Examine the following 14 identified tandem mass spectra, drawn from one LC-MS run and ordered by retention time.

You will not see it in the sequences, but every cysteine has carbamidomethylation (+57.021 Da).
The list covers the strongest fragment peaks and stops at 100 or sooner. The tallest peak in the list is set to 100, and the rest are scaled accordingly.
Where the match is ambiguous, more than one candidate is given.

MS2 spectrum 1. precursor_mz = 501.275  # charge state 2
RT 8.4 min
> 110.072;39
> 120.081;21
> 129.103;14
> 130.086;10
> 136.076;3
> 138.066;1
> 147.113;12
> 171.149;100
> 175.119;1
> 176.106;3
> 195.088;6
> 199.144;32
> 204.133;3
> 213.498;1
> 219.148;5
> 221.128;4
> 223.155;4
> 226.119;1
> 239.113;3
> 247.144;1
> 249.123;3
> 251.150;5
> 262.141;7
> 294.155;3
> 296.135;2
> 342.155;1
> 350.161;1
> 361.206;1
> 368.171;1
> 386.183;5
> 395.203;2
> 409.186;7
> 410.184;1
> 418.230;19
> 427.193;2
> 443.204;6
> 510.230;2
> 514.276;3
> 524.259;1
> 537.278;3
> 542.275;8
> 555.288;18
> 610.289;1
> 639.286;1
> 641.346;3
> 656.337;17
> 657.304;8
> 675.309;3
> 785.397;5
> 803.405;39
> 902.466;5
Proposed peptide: VVFTHGVDK 99%
Mods: none; Monoisotopic mass: 1000.5342 Da; Backbone bonds with an ion: 8 of 8
Peak identities:
mz,ion
110.072,immonium H
120.081,immonium F
129.103,y1-H2O
130.086,y1-NH3
147.113,y1
171.149,a2
195.088,internal-HG
199.144,b2
219.148,internal-VF-CO
221.128,internal-FT-CO
239.113,internal-TH
247.144,internal-VF
249.123,internal-FT
262.141,y2
294.155,internal-HGV
296.135,internal-THG
361.206,y3
368.171,internal-FTH-H2O
386.183,internal-FTH
395.203,internal-THGV
409.186,internal-HGVD
418.230,y4
443.204,internal-FTHG
537.278,y5-H2O
555.288,y5
641.346,b6
656.337,y6
785.397,y7-H2O
803.405,y7
902.466,y8

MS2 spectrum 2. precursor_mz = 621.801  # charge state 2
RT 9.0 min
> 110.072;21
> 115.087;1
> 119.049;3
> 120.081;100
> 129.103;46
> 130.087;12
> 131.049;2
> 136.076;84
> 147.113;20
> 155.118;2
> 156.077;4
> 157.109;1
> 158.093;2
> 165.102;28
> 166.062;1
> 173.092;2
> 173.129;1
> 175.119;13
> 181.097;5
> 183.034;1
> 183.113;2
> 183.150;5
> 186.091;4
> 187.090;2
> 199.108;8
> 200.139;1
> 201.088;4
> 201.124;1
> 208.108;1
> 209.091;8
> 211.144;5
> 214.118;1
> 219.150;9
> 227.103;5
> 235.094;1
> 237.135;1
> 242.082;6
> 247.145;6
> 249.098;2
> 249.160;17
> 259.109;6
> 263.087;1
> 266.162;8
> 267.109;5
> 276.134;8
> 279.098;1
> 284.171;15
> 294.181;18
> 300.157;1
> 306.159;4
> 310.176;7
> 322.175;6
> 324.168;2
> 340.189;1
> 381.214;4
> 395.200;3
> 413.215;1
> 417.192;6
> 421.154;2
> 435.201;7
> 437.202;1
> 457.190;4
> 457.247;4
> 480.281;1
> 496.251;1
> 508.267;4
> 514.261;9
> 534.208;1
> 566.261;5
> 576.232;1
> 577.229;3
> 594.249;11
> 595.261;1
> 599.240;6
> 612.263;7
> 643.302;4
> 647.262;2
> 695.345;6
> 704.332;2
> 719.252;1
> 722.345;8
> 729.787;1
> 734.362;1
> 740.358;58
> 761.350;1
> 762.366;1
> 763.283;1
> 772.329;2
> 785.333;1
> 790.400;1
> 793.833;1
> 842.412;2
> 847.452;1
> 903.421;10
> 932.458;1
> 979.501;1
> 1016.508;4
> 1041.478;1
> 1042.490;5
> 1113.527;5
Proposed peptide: EPLYPETEHK 99%
Mods: none; Monoisotopic mass: 1241.5928 Da; Backbone bonds with an ion: 8 of 9
Peak identities:
mz,ion
110.072,immonium H
129.103,y1-H2O
130.087,y1-NH3
136.076,immonium Y
147.113,y1
199.108,a2
209.091,b2-H2O
227.103,b2
266.162,y2-H2O
284.171,y2
322.175,b3-H2O
340.189,b3
395.200,y3-H2O
413.215,y3
496.251,y4-H2O
514.261,y4
594.249,internal-PETEH
643.302,y5
722.345,y6-H2O
740.358,y6
903.421,y7
1016.508,y8

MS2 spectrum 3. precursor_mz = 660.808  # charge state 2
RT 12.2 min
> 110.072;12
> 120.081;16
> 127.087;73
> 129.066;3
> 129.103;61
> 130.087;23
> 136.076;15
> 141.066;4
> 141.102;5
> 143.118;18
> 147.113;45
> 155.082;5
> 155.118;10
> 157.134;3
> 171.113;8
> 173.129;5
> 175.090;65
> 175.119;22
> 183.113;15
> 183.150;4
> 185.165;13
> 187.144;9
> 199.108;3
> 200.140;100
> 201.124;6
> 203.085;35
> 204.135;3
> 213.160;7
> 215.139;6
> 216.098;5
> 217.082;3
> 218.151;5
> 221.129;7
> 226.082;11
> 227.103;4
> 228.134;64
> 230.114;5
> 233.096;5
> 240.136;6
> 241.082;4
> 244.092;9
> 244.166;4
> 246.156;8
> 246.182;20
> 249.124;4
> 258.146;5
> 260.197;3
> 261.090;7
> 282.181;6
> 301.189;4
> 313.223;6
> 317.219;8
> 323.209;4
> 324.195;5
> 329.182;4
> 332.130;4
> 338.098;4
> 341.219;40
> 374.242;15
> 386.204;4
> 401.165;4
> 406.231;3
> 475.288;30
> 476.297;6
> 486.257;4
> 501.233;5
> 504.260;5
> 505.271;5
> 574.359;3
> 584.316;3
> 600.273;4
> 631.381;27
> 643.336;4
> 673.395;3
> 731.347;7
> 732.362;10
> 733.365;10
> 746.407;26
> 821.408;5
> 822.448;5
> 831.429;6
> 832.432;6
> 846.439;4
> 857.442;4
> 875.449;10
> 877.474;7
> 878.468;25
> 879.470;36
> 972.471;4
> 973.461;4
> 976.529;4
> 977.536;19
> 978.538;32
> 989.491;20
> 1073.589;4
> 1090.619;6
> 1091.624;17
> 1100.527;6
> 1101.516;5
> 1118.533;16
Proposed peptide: AMENEDGVTGAVK 99%
Mods: none; Monoisotopic mass: 1319.6027 Da; Backbone bonds with an ion: 11 of 12
Peak identities:
mz,ion
129.103,y1-H2O
130.087,y1-NH3
147.113,y1
175.090,a2
203.085,b2
228.134,internal-GAV
230.114,internal-TGA
240.136,internal-GVT-H2O
246.182,y2
258.146,internal-GVT
317.219,y3
329.182,internal-VTGA
332.130,b3
374.242,y4
401.165,internal-EDGV
475.288,y5
574.359,y6
631.381,y7
746.407,y8
857.442,y9-H2O
875.449,y9
972.471,y10-NH3
989.491,y10
1100.527,y11-H2O
1101.516,y11-NH3
1118.533,y11

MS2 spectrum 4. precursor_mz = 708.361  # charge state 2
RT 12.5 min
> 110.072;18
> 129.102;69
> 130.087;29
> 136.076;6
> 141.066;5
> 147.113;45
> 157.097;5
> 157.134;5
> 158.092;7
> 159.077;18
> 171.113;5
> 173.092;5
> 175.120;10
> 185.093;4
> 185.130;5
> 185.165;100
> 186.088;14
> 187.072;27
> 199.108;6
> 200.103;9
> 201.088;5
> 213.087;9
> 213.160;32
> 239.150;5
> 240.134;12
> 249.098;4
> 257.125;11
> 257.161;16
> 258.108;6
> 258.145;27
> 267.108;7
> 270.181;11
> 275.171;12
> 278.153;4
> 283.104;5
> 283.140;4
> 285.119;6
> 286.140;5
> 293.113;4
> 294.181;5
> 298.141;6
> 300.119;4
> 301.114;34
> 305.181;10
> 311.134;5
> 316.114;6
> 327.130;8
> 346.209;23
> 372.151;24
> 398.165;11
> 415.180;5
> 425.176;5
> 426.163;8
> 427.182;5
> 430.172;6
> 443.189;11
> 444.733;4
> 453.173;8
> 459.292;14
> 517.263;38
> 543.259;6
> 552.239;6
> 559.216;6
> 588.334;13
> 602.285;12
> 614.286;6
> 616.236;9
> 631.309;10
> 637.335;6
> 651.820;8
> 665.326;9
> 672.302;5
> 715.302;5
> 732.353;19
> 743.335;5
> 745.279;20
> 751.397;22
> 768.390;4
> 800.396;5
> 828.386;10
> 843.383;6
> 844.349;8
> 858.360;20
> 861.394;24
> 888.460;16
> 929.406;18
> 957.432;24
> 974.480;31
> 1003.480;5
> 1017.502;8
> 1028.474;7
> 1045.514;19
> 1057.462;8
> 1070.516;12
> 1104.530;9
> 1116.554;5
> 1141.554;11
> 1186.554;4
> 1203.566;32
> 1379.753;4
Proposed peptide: IVGEEHYEIAQK 99%
Mods: none; Monoisotopic mass: 1414.7092 Da; Backbone bonds with an ion: 11 of 11
Peak identities:
mz,ion
110.072,immonium H
129.102,y1-H2O
130.087,y1-NH3
136.076,immonium Y
147.113,y1
185.165,a2
213.160,b2
257.161,y2-H2O
258.145,y2-NH3
270.181,b3
275.171,y2
286.140,internal-VGE
316.114,internal-GEE
346.209,y3
415.180,internal-VGEE
430.172,internal-EHY
444.733,y7^2+
453.173,internal-GEEH
459.292,y4
543.259,internal-HYEI
559.216,internal-EEHY
588.334,y5
602.285,y10^2+
637.335,a6
651.820,y11^2+
665.326,b6
751.397,y6
800.396,a7
828.386,b7
888.460,y7
957.432,b8
1017.502,y8
1070.516,b9
1141.554,b10
1203.566,y10

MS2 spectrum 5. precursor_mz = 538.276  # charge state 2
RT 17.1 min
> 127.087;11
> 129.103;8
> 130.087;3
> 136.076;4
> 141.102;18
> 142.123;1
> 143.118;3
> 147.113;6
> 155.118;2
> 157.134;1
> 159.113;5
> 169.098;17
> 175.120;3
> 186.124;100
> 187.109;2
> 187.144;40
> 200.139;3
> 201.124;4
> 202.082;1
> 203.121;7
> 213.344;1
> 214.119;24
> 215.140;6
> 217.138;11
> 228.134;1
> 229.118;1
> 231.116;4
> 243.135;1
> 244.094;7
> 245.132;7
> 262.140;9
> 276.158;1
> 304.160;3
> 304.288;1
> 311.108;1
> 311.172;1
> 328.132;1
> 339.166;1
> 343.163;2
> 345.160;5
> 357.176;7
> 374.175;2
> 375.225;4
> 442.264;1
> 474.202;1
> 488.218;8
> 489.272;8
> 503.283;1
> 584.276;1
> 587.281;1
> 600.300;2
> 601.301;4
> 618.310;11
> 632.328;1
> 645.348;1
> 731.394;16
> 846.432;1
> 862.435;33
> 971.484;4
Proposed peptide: NVMIENIDK 99%
Mods: none; Monoisotopic mass: 1074.5379 Da; Backbone bonds with an ion: 7 of 8
Peak identities:
mz,ion
129.103,y1-H2O
130.087,y1-NH3
147.113,y1
186.124,a2
200.139,internal-NI-CO
201.124,internal-ID-CO
203.121,internal-VM-CO
214.119,b2
215.140,internal-IE-CO
217.138,internal-MI-CO
228.134,internal-NI
229.118,internal-ID
231.116,internal-VM
243.135,internal-IE
244.094,internal-EN
245.132,internal-MI
262.140,y2
328.132,b3-NH3
339.166,internal-IEN-H2O
343.163,internal-NID
345.160,b3
357.176,internal-IEN
374.175,internal-MIE
375.225,y3
488.218,internal-MIEN
489.272,y4
587.281,b5
600.300,y5-H2O
618.310,y5
731.394,y6
862.435,y7

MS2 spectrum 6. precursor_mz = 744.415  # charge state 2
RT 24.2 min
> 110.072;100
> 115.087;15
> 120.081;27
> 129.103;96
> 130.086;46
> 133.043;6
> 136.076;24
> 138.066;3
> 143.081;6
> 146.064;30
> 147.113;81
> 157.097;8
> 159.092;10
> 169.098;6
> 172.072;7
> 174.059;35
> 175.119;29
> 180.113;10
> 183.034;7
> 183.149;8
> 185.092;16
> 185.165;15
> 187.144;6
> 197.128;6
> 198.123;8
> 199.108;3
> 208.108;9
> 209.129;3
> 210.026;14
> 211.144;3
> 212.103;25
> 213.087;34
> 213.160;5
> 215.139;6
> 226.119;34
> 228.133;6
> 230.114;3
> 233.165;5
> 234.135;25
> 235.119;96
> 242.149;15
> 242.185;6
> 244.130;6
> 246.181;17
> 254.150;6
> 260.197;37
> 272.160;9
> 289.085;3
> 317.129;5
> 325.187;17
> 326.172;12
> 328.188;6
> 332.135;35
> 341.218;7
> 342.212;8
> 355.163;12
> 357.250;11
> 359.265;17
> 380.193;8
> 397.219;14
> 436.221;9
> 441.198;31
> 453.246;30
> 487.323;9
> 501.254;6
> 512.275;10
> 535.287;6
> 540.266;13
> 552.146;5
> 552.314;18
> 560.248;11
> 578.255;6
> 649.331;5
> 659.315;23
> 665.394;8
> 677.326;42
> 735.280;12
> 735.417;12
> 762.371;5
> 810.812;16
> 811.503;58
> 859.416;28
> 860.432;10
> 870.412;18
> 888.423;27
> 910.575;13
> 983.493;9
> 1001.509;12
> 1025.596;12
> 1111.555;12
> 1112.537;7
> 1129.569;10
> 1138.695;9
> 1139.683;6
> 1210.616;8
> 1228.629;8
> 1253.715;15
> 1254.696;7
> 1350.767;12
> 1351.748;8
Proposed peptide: HPDIDVPNLQVIK 99%
Mods: none; Monoisotopic mass: 1486.8144 Da; Backbone bonds with an ion: 11 of 12
Peak identities:
mz,ion
110.072,immonium H
129.103,y1-H2O
130.086,y1-NH3
147.113,y1
185.092,internal-PD-CO
185.165,internal-VI-CO
197.128,internal-VP
212.103,internal-PN
213.087,internal-PD
213.160,internal-VI
228.133,internal-NL
235.119,b2
242.149,internal-LQ
242.185,y2-H2O
260.197,y2
325.187,internal-PNL
326.172,internal-PDI
328.188,internal-IDV
332.135,b3-H2O
341.218,internal-LQV
359.265,y3
441.198,internal-PDID
453.246,internal-PNLQ
487.323,y4
501.254,b9^2+
540.266,internal-PDIDV
552.314,internal-PNLQV
560.248,b5-H2O
578.255,b5
649.331,a6
659.315,b6-H2O
665.394,internal-PNLQVI
677.326,b6
735.417,precursor-H2O^2+
811.503,y7
860.432,a8
870.412,b8-H2O
888.423,b8
910.575,y8
983.493,b9-H2O
1001.509,b9
1025.596,y9
1111.555,b10-H2O
1112.537,b10-NH3
1129.569,b10
1138.695,y10
1210.616,b11-H2O
1228.629,b11
1253.715,y11
1350.767,y12

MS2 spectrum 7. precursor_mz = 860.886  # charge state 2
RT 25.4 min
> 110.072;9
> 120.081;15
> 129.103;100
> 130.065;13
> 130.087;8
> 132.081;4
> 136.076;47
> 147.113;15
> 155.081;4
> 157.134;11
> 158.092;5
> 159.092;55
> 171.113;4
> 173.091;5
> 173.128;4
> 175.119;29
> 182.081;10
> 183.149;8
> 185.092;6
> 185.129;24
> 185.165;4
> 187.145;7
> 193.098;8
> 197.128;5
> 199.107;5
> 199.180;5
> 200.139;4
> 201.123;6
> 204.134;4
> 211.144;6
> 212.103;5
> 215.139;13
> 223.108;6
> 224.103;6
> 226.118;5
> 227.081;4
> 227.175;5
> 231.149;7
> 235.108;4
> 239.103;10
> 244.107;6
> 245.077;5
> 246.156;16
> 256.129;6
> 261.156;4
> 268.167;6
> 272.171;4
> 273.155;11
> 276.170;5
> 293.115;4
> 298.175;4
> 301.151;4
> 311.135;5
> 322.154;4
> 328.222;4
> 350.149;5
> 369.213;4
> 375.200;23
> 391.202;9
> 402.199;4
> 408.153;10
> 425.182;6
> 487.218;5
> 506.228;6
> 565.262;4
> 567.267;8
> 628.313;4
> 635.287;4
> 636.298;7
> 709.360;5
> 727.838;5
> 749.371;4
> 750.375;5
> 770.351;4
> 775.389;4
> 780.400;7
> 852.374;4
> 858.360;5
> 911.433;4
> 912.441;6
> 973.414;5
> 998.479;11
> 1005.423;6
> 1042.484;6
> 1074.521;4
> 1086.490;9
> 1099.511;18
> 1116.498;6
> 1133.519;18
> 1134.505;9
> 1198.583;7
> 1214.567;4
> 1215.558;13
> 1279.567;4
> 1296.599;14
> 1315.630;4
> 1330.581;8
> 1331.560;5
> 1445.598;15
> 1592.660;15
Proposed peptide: KFDDEIRNDYWGY 99%
Mods: none; Monoisotopic mass: 1719.7529 Da; Backbone bonds with an ion: 10 of 12
Peak identities:
mz,ion
120.081,immonium F
136.076,immonium Y
159.092,immonium W
182.081,y1
239.103,y2
276.170,b2
391.202,b3
425.182,y3
487.218,y7^2+
506.228,b4
567.267,b9^2+
770.351,b12^2+
852.374,precursor-NH3^2+
973.414,y7
1086.490,y8
1116.498,b9-NH3
1133.519,b9
1215.558,y9
1279.567,b10-NH3
1296.599,b10
1330.581,y10
1445.598,y11
1592.660,y12

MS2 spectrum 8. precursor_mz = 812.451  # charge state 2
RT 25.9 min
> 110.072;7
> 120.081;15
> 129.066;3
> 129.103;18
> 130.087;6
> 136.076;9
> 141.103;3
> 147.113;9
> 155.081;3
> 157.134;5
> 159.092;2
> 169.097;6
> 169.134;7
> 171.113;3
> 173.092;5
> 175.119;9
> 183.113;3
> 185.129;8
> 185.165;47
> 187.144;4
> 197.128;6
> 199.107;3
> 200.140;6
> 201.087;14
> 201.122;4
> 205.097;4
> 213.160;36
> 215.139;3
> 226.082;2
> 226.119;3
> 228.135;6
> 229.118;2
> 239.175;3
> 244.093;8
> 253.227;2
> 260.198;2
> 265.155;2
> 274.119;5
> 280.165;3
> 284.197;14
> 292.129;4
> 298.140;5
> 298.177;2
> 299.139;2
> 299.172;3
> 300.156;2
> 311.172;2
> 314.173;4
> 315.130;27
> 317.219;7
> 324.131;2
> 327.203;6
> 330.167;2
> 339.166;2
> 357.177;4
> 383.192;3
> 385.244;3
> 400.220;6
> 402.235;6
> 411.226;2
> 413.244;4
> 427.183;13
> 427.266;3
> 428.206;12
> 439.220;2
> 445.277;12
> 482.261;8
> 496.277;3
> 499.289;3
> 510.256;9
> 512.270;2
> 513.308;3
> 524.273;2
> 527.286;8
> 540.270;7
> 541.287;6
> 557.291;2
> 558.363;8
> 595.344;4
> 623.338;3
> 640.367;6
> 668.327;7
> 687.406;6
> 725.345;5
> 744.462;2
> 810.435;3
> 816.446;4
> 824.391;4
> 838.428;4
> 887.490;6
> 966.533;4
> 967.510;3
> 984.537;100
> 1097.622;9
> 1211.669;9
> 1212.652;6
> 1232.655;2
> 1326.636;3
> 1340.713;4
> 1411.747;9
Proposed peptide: VIAENLPAEEIQGLK 99%
Mods: none; Monoisotopic mass: 1622.8879 Da; Backbone bonds with an ion: 13 of 14
Peak identities:
mz,ion
129.103,y1-H2O
130.087,y1-NH3
141.103,internal-PA-CO
147.113,y1
157.134,internal-IA-CO
169.097,internal-PA
171.113,internal-GL
173.092,internal-AE-CO
185.129,internal-IA
185.165,a2
200.140,internal-NL-CO
201.087,internal-AE
213.160,b2
226.082,internal-EN-H2O
228.135,internal-NL
244.093,internal-EN
260.198,y2
284.197,b3
298.140,internal-PAE
299.172,internal-IQG
314.173,internal-IAE
315.130,internal-AEN
317.219,y3
339.166,internal-ENL-H2O
357.177,internal-ENL
385.244,a4
411.226,internal-LPAE
413.244,b4
427.183,internal-PAEE
427.266,y4-H2O
445.277,y4
499.289,a5
510.256,b5-NH3
527.286,b5
540.270,internal-PAEEI
558.363,y5
623.338,b6-NH3
640.367,b6
668.327,internal-PAEEIQ
687.406,y6
816.446,y7
887.490,y8
966.533,y9-H2O
967.510,y9-NH3
984.537,y9
1097.622,y10
1211.669,y11
1340.713,y12
1411.747,y13

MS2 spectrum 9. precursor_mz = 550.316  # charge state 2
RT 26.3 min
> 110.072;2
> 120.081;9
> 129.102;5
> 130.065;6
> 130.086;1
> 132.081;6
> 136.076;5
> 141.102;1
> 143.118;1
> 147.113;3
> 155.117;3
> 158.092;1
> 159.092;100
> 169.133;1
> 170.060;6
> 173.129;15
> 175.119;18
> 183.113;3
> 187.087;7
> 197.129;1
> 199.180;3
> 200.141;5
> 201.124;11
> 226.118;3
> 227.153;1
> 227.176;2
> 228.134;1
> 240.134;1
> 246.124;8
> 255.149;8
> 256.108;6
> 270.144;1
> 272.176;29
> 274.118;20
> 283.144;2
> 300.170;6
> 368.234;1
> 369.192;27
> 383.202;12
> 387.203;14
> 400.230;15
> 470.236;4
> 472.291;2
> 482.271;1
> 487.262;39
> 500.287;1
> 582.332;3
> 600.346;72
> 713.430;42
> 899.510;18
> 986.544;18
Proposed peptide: ISWILSPQR 98%
Mods: none; Monoisotopic mass: 1098.6186 Da; Backbone bonds with an ion: 7 of 8
Peak identities:
mz,ion
158.092,y1-NH3
159.092,immonium W
173.129,a2
175.119,y1
183.113,b2-H2O
199.180,internal-IL-CO
201.124,b2
226.118,internal-PQ
227.176,internal-IL
246.124,internal-SW-CO
256.108,internal-SW-H2O
272.176,internal-WI-CO
274.118,internal-SW
300.170,internal-WI
369.192,b3-H2O
383.202,y3-NH3
387.203,b3
400.230,y3
470.236,y4-NH3
472.291,a4
487.262,y4
500.287,b4
582.332,y5-H2O
600.346,y5
713.430,y6
899.510,y7
986.544,y8

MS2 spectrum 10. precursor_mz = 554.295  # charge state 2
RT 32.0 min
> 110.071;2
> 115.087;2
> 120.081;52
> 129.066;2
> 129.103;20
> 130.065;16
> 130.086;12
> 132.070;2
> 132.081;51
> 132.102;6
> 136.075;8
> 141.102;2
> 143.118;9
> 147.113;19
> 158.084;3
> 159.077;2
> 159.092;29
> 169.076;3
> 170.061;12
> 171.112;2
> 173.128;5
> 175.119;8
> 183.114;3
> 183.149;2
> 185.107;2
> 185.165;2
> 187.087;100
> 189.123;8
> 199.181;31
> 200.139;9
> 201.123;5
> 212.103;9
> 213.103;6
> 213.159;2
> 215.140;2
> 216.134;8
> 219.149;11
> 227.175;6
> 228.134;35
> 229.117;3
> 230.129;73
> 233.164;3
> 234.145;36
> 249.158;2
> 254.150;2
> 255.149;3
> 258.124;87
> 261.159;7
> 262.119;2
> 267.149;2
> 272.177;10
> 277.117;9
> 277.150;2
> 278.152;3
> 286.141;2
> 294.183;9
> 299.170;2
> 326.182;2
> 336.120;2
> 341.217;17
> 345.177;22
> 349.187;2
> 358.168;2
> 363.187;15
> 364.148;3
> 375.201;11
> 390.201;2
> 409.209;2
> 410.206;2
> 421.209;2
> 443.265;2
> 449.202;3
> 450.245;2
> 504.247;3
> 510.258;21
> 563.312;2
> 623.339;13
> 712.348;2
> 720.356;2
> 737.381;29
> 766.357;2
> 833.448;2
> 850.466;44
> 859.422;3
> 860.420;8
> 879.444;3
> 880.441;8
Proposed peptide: AWLNLFESK 99%
Mods: none; Monoisotopic mass: 1106.5760 Da; Backbone bonds with an ion: 7 of 8
Peak identities:
mz,ion
120.081,immonium F
129.103,y1-H2O
130.086,y1-NH3
147.113,y1
159.092,immonium W
200.139,internal-LN-CO
216.134,y2-H2O
228.134,internal-LN
230.129,a2
233.164,internal-LF-CO
234.145,y2
258.124,b2
261.159,internal-LF
277.117,internal-FE
341.217,internal-LNL
345.177,y3-H2O
363.187,y3
364.148,internal-FES
375.201,internal-NLF
390.201,internal-LFE
504.247,internal-NLFE
510.258,y4
623.339,y5
720.356,y6-NH3
737.381,y6
850.466,y7

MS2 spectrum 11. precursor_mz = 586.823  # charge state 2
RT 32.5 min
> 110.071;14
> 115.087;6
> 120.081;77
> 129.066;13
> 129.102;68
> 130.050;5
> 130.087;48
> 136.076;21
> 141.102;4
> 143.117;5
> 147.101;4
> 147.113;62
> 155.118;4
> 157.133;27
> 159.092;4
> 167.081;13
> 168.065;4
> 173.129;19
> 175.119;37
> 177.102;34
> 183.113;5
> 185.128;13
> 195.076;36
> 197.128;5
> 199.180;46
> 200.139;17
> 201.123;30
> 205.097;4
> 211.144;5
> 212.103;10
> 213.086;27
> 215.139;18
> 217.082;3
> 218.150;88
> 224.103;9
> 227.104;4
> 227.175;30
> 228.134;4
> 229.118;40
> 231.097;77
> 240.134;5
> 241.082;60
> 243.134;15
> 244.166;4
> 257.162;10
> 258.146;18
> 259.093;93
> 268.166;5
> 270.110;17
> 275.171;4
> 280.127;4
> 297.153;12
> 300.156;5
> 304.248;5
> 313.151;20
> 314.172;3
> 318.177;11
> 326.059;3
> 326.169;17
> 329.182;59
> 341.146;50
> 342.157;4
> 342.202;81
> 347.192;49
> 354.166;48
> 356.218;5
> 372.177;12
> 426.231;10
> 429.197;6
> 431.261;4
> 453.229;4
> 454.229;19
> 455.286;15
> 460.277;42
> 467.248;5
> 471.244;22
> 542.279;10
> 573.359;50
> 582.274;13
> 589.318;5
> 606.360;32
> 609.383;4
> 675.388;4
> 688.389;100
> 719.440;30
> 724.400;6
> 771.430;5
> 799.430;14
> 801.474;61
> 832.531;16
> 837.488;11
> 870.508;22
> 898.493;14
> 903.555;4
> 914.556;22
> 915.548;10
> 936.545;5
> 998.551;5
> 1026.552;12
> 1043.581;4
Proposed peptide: EELLDLIEAK 99%
Mods: none; Monoisotopic mass: 1171.6336 Da; Backbone bonds with an ion: 8 of 9
Peak identities:
mz,ion
129.102,y1-H2O
130.087,y1-NH3
147.113,y1
199.180,internal-LL-CO
200.139,y2-H2O
201.123,y2-NH3
215.139,internal-EL-CO
218.150,y2
227.175,internal-LL
229.118,internal-LD
231.097,a2
241.082,b2-H2O
243.134,internal-EL
259.093,b2
314.172,internal-IEA
329.182,y3-H2O
342.202,internal-LLD
347.192,y3
354.166,b3-H2O
356.218,internal-ELL
372.177,b3
455.286,internal-LLDL
460.277,y4
467.248,b4-H2O
471.244,internal-ELLD
573.359,y5
582.274,b5-H2O
688.389,y6
801.474,y7
914.556,y8

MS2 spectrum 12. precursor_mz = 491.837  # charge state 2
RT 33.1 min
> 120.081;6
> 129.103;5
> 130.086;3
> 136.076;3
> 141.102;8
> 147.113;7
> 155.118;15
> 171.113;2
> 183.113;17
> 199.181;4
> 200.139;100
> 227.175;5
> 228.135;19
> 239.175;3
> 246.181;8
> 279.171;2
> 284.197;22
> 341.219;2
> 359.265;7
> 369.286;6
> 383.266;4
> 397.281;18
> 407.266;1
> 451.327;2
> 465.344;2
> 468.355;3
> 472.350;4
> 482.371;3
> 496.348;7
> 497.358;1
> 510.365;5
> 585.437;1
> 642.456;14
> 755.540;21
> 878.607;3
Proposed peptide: NIIGLLLVK 98%
Mods: none; Monoisotopic mass: 981.6587 Da; Backbone bonds with an ion: 7 of 8
Peak identities:
mz,ion
129.103,y1-H2O
130.086,y1-NH3
147.113,y1
171.113,internal-IG
199.181,internal-II-CO
200.139,a2
227.175,internal-II
228.135,b2
246.181,y2
284.197,internal-IIG
341.219,b3
359.265,y3
397.281,internal-IIGL
472.350,y4
585.437,y5
642.456,y6
755.540,y7

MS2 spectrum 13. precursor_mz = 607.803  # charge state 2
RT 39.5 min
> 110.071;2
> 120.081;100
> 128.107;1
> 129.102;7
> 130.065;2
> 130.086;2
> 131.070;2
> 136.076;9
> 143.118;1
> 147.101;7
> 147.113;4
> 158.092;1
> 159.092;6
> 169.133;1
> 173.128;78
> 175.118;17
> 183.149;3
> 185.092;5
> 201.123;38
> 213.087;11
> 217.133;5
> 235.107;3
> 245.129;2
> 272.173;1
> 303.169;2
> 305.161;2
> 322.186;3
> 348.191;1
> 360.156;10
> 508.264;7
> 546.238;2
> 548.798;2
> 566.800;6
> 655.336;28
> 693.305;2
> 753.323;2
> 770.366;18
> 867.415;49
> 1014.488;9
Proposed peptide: SLFPDFWFR 99%
Mods: none; Monoisotopic mass: 1213.5920 Da; Backbone bonds with an ion: 7 of 8
Peak identities:
mz,ion
120.081,immonium F
158.092,y1-NH3
159.092,immonium W
173.128,a2
175.118,y1
185.092,internal-PD-CO
201.123,b2
213.087,internal-PD
217.133,internal-FP-CO
245.129,internal-FP
305.161,y2-NH3
322.186,y2
348.191,b3
360.156,internal-FPD
508.264,y3
546.238,internal-PDFW
655.336,y4
693.305,internal-PDFWF
770.366,y5
867.415,y6
1014.488,y7

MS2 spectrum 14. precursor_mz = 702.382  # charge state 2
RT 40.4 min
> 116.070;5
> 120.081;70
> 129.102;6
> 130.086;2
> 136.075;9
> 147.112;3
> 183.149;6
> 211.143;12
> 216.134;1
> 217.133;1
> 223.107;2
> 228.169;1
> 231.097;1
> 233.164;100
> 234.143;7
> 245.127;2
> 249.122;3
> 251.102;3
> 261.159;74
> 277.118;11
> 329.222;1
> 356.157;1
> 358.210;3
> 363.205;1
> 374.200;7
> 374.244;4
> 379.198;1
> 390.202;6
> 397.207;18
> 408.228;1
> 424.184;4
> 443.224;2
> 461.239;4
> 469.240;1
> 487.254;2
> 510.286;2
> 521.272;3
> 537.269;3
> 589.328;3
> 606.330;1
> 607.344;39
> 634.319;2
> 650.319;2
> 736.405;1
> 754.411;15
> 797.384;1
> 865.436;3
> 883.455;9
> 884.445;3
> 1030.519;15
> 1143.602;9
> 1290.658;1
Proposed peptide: IFLFEFPIYSK 99%
Mods: none; Monoisotopic mass: 1402.7537 Da; Backbone bonds with an ion: 9 of 10
Peak identities:
mz,ion
120.081,immonium F
129.102,y1-H2O
130.086,y1-NH3
136.075,immonium Y
147.112,y1
183.149,internal-PI-CO
211.143,internal-PI
216.134,y2-H2O
217.133,internal-FP-CO
223.107,internal-YS-CO
233.164,a2
234.143,y2
245.127,internal-FP
249.122,internal-FE-CO
251.102,internal-YS
261.159,b2
277.118,internal-FE
358.210,internal-FPI
374.244,b3
379.198,y3-H2O
390.202,internal-LFE
397.207,y3
408.228,internal-FLF
424.184,internal-FEF
461.239,internal-PIYS
487.254,internal-EFPI
510.286,y4
521.272,internal-FPIY
537.269,internal-FLFE
589.328,y5-H2O
607.344,y5
736.405,y6-H2O
754.411,y6
865.436,y7-H2O
883.455,y7
1030.519,y8
1143.602,y9

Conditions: Digestion protease: trypsin. Recorded on Q Exactive.